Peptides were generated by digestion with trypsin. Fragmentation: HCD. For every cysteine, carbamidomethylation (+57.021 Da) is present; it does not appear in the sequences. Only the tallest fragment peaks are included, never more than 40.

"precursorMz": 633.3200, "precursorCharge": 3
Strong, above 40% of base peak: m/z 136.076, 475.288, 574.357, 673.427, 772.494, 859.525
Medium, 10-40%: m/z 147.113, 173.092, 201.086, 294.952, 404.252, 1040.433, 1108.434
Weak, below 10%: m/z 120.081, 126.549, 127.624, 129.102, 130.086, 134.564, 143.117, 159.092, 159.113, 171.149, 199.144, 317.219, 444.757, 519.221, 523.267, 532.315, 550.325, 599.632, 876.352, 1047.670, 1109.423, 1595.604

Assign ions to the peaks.
y1 +K: 147.113
y3 +GL: 317.219
y3^2: 159.113
y4 +S: 404.252
y5 +A: 475.288
y6 +V: 574.357
y7 +V: 673.427
y8 +V: 772.494
y9 +S: 859.525
b2 +AE: 201.086
b5 +NGF: 519.221
b8 +QDN: 876.352
y1-H2O: 129.102
y1-NH3: 130.086
b10-H2O: 1108.434
b10-NH3: 1109.423
a2: 173.092
int VV-CO: 171.149
int VV: 199.144
imm(F): 120.081
imm(Y): 136.076

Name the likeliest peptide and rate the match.
AENGFQDNYSVVVASGLK, 90%

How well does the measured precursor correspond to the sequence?
Since the calculated m/z is 633.3145, the error works out to +8.6 ppm.

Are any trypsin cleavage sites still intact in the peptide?
No missed cleavages.